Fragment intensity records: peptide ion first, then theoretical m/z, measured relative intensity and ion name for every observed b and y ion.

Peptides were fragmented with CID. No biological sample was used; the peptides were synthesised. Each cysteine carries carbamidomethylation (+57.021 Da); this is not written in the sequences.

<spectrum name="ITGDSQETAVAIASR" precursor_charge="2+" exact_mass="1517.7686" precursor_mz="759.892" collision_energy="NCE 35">
<moz>262.1510 333.1881 387.1874 446.2722 474.2195 517.3093 523.2855 566.8015 602.2780 616.3777 652.8257 687.4148 703.3495 731.3206 788.4625 832.3683 903.4054 917.5051 1002.4738 1045.5636 1073.5110 1132.5957 1186.5950 1247.6227 1257.6321 1304.6440 1405.6918</moz>
<rel_int>9 61 9 39 3 100 1 4 10 49 12 42 37 14 76 6 14 60 32 27 25 33 33 7 8 29 1</rel_int>
<annotation>"y2" "y3" "b4" "y4" "b5" "y5" "y10++" "y11++" "b6" "y6" "y13++" "y7" "y14++" "b7" "y8" "b8" "b9" "y9" "b10" "y10" "b11" "y11" "b12" "y12" "b13" "y13" "y14"</annotation>
</spectrum>

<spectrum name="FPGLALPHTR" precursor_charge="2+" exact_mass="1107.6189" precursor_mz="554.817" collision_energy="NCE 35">
<moz>245.1284 276.1666 302.1499 404.2454 413.2256 415.2340 432.7561 481.2825 486.2711 510.2783 599.3552 623.3624 694.3995 696.4079 807.4835 833.4669 864.5050 934.5145 961.5578</moz>
<rel_int>5 3 7 1 2 14 10 72 17 100 33 38 69 2 7 3 38 2 2</rel_int>
<annotation>"b2" "y2" "b3" "y7++" "y3" "b4" "y8++" "y9++" "b5" "y4" "b6" "y5" "y6" "b7" "y7" "b8" "y8" "b9" "y9"</annotation>
</spectrum>

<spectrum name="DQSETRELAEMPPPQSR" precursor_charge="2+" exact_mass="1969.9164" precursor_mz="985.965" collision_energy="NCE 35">
<moz>584.3151 681.3679 717.3162 742.8380 756.3854 812.4083 820.9067 846.3588 864.4227 898.9096 928.4520 941.4509 959.4429 1012.4880 1030.4800 1125.5721 1159.5226 1254.6147 1290.5631 1387.6158 1796.8120</moz>
<rel_int>5 30 2 1 28 23 1 3 4 2 100 3 4 5 2 6 19 4 16 2 2</rel_int>
<annotation>"y5" "y6" "b6" "b13++" "y13++" "y7" "y14++" "b7" "y15++" "b16++" "y16++" "y8" "b8" "y9" "b9" "y10" "b10" "y11" "b11" "b12" "b16"</annotation>
</spectrum>

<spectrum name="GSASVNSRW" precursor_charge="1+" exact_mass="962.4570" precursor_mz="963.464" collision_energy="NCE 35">
<moz>361.1983 448.2303 562.2732 603.2733 661.3416 748.3737 759.3744 819.4108</moz>
<rel_int>8 8 8 4 8 12 100 8</rel_int>
<annotation>"y2" "y3" "y4" "b7" "y5" "y6" "b8" "y7"</annotation>
</spectrum>